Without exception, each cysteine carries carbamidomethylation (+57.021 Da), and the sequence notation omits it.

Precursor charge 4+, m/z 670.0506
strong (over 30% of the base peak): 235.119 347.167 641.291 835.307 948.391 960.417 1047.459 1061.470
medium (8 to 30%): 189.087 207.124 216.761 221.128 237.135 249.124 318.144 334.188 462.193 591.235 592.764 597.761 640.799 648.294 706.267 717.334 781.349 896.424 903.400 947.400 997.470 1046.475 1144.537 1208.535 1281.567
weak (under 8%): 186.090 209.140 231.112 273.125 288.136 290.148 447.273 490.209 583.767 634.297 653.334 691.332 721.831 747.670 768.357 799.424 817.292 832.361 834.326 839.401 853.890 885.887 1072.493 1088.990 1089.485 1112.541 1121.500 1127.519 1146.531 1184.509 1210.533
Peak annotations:
y2+ +DR: 290.148
y3+ +G: 347.167
y4+ +N[Deamidated]: 462.193
y5+ +E: 591.235
y6+ +D: 706.267
y7+ +E: 835.307
y8+ +I: 948.391
y9+ +V: 1047.459
y10+ +H: 1184.509
y10++: 592.764
y15++: 885.887
y20+++: 747.670
y21+++ +T: 781.349
y23++++ +TF: 648.294
b2+ +ST: 189.087
b12+: 1281.567
b12++: 641.291
y7-H2O+: 817.292
y10-H2O++: 583.767
y15-CH4SO++: 853.890
b3-H2O+: 318.144
PH-CO internal: 207.124
HV-CO internal: 209.140
TF-CO internal: 221.128
TF-H2O internal: 231.112
PH internal: 235.119
HV internal: 237.135
TF internal: 249.124
PHV internal: 334.188
PHVI internal: 447.273
AM[Oxidation]RD internal: 490.209
Peptide candidates:
* STFTGADNIAM[Oxidation]RDPHVIEDEN[Deamidated]GDR	99%
PTMs: oxidation on M11 and deamidation on N21
Chemical formula: C109H169N33O44S
Theoretical neutral mass: 2676.1722 Da
Precursor error: +0.4 ppm
Bonds covered: 15 of 23
Residues the ladder does not order: G5-I9, A10-R12, D13-P14, D23-R24

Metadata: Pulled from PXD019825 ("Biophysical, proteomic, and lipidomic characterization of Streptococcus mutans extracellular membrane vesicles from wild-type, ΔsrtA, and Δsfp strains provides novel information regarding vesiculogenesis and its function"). In terms of species, the sample is from Streptococcus mutans serotype C. Sample conditions: material: cytoplasmic membrane; medium: Terleckyj defined medium; genotype: srtA deletion. Proteins were subjected to digestion with trypsin. For these measurements the instrument was Q Exactive HF.